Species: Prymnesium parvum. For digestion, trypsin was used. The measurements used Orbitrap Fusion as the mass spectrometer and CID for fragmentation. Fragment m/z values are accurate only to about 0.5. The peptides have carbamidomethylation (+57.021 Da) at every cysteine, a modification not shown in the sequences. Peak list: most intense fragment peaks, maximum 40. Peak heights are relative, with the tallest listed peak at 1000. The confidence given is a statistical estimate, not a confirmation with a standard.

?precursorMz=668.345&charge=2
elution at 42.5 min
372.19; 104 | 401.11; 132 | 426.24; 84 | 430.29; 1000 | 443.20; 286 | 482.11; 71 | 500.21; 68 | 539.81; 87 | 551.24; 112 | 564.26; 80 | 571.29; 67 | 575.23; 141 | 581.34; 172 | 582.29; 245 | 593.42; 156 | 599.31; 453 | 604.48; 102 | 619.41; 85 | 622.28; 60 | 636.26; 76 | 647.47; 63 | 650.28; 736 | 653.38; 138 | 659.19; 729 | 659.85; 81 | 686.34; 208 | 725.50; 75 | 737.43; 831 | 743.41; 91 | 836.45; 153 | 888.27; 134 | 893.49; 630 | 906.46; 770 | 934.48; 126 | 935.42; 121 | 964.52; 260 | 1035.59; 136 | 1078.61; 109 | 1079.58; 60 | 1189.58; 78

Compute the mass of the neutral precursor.
That works out to 1334.675 Da: (m/z − 1.00728) × 2.

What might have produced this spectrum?
1. ATQAAGVSGYPSVK [0.99]

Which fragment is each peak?
430.29: y4, 737.43: y7, 906.46: b10, 650.28: y6, 659.19: precursor-H2O++, 893.49: y9, 599.31: b7, 443.20: b5, 964.52: y10, 582.29: b7-NH3 or y12++, 686.34: b8, 581.34: b7-H2O, 593.42: y5, 836.45: y8, 575.23: y5-H2O, 1035.59: y11, 372.19: b4, 743.41: b9, 426.24: b5-NH3, 1189.58: b13, 725.50: b9-H2O, 482.11: b6-H2O, 500.21: b6, 571.29: a7